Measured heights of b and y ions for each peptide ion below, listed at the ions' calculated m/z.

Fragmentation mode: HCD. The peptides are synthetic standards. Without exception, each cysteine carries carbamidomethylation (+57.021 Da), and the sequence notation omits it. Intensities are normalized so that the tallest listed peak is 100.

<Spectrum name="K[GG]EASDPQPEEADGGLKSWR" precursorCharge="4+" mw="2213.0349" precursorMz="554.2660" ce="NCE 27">
<Mz>175.119 323.146 371.672 372.188 402.230 435.701 443.225 448.230 448.890 495.262 523.927 530.257 559.783 576.325 624.304 645.284 672.831 742.337 803.452 870.395 918.479 989.516 1118.559 1247.601</Mz>
<h>1 1 5 4 5 1 4 3 25 2 3 2 9 2 8 49 100 5 5 9 3 3 3 2</h>
<assignment>"y1" "b5^2" "b6^2" "b2" "y7^2" "b7^2" "b3" "y3" "y12^3" "y9^2" "y14^3" "b4" "y10^2" "y4" "y11^2" "b5" "y12^2" "b6" "y7" "b7" "y8" "y9" "y10" "y11"</assignment>
</Spectrum>

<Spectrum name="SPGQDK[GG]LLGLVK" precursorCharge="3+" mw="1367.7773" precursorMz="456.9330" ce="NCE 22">
<Mz>147.113 185.092 242.114 246.181 265.189 321.731 359.265 364.172 370.172 416.287 420.714 442.800 477.256 485.199 500.313 505.767 529.371 562.309 564.343 592.854 611.843 641.380 642.455 727.337 840.421 1010.527 1123.611</Mz>
<h>15 13 2 10 10 3 6 20 7 95 41 16 25 15 5 3 100 6 5 40 6 24 27 11 18 2 2</h>
<assignment>"y1" "b2" "b3" "y2" "y5^2" "y6^2" "y3" "b6^2" "b4" "y4" "b7^2" "y7^2" "b8^2" "b5" "y8^2" "b9^2" "y5" "b10^2" "y9^2" "y10^2" "b11^2" "y11^2" "y6" "b6" "b7" "b9" "b10"</assignment>
</Spectrum>

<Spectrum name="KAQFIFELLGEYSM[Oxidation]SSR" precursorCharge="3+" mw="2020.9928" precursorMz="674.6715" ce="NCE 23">
<Mz>175.119 262.151 292.129 328.198 349.183 368.213 373.661 432.734 438.182 466.693 489.276 496.218 523.235 545.818 574.329 579.777 583.250 588.350 638.850 644.298 717.832 720.382 735.419 746.314 763.898 864.461 875.356 932.378 977.545 1045.462 1090.630 1147.651 1158.546 1276.694</Mz>
<h>2 4 3 2 8 1 15 13 3 16 26 11 17 11 8 4 38 11 10 1 2 2 6 42 2 41 19 100 67 12 17 6 1 8</h>
<assignment>"y1" "y2" "y5^2" "b3" "y3" "b6^2" "y6^2" "b7^2" "y7^2" "y8^2" "b8^2" "y4" "y9^2" "b9^2" "b10^2" "y10^2" "y5" "b5" "b11^2" "y11^2" "y12^2" "b12^2" "b6" "y6" "b13^2" "b7" "y7" "y8" "b8" "y9" "b9" "b10" "y10" "b11"</assignment>
</Spectrum>

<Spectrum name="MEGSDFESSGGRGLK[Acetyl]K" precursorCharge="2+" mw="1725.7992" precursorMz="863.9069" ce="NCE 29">
<Mz>147.113 261.090 317.218 318.112 520.171 604.325 661.839 705.355 733.865 757.468 790.854 798.387 844.500 931.532 1060.575 1207.643 1322.670 1466.723</Mz>
<h>6 45 36 13 16 53 16 26 100 35 9 31 36 88 65 48 13 27</h>
<assignment>"y1" "b2" "y2" "b3" "b5" "y11^2" "y12^2" "y13^2" "y14^2" "y7" "b15^2" "y15^2" "y8" "y9" "y10" "y11" "y12" "y14"</assignment>
</Spectrum>

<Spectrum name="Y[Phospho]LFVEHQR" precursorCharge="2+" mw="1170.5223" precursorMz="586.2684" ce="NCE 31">
<Mz>175.119 285.143 303.178 334.677 357.121 408.212 440.236 464.754 504.189 569.279 603.258 668.347 815.416 869.359 928.500 997.418</Mz>
<h>14 3 19 11 60 76 48 20 25 100 3 84 94 4 3 3</h>
<assignment>"y1" "y4^2" "y2" "y5^2" "b2" "y6^2" "y3" "y7^2" "b3" "y4" "b4" "y5" "y6" "b6" "y7" "b7"</assignment>
</Spectrum>

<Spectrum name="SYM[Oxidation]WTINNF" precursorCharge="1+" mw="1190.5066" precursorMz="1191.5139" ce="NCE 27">
<Mz>280.129 394.172 398.138 584.217 685.265 794.383 798.349 1026.435</Mz>
<h>9 19 100 31 55 17 26 13</h>
<assignment>"y2" "y3" "b3" "b4" "b5" "y6" "b6" "b8"</assignment>
</Spectrum>

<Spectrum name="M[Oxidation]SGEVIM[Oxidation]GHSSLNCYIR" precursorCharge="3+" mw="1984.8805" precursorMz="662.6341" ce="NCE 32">
<Mz>175.119 235.075 288.203 292.096 421.139 451.266 575.277 603.788 611.297 677.306 725.340 733.848 783.382 838.424 847.903 876.414 919.930 925.456 1012.488 1149.547 1206.568 1353.604</Mz>
<h>22 46 5 10 12 12 26 29 24 59 48 83 50 22 12 41 17 59 100 20 57 12</h>
<assignment>"y1" "b2" "y2" "b3" "b4" "y3" "y9^2" "y10^2" "y4" "y11^2" "y5" "y12^2" "y13^2" "y6" "y14^2" "y15^2" "y16^2" "y7" "y8" "y9" "y10" "y11"</assignment>
</Spectrum>

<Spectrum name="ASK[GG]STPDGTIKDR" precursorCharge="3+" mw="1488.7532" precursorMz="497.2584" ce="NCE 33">
<Mz>159.076 175.119 266.166 290.146 316.690 345.201 401.214 402.714 418.241 451.241 488.246 501.764 531.325 536.767 545.280 589.294 632.373 666.349 689.394 801.374 804.421 858.395 901.474 1002.521 1089.553</Mz>
<h>11 18 6 10 6 34 11 12 26 100 4 19 18 8 34 7 11 11 31 3 31 3 39 4 5</h>
<assignment>"b2" "y1" "y4^2" "y2" "y5^2" "y6^2" "b3" "y7^2" "y3" "y8^2" "b4" "y9^2" "y4" "b10^2" "y10^2" "b5" "y5" "y11^2" "y6" "b7" "y7" "b8" "y8" "y9" "y10"</assignment>
</Spectrum>

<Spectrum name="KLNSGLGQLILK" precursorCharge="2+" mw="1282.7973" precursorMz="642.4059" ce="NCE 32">
<Mz>147.113 242.186 260.197 335.698 356.229 373.281 399.727 443.261 456.269 486.365 500.283 512.811 613.367 614.424 671.445 798.447 841.551 911.531 928.583 1024.615 1042.625 1137.699 1155.710</Mz>
<h>74 38 100 3 15 24 18 3 18 21 6 3 24 3 38 71 32 82 35 50 85 12 38</h>
<assignment>"y1" "b2" "y2" "b7^2" "b3" "y3" "b8^2" "b4" "b9^2" "y4" "b5" "b10^2" "b6" "y5" "y6" "b8" "y8" "b9" "y9" "b10" "y10" "b11" "y11"</assignment>
</Spectrum>

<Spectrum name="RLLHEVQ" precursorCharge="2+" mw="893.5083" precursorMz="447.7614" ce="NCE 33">
<Mz>147.076 246.145 260.671 270.192 325.193 374.727 383.277 512.246 520.335 649.378 748.446</Mz>
<h>40 13 53 2 100 16 23 2 56 56 12</h>
<assignment>"y1" "y2" "b4^2" "b2" "b5^2" "b6^2" "b3" "y4" "b4" "b5" "b6"</assignment>
</Spectrum>

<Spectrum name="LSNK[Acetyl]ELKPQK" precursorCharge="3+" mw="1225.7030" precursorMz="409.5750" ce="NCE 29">
<Mz>147.113 201.123 275.171 372.224 456.779 513.801 557.317 613.403 614.314 742.446 912.551</Mz>
<h>58 18 5 89 31 34 100 19 14 35 6</h>
<assignment>"y1" "b2" "y2" "y3" "y7^2" "y8^2" "y9^2" "y5" "b5" "y6" "y7"</assignment>
</Spectrum>

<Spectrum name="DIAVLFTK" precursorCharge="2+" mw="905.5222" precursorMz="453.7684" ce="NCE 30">
<Mz>147.113 229.118 248.160 300.155 395.229 399.224 508.313 607.381 678.419</Mz>
<h>7 34 24 13 28 2 28 21 100</h>
<assignment>"y1" "b2" "y2" "b3" "y3" "b4" "y4" "y5" "y6"</assignment>
</Spectrum>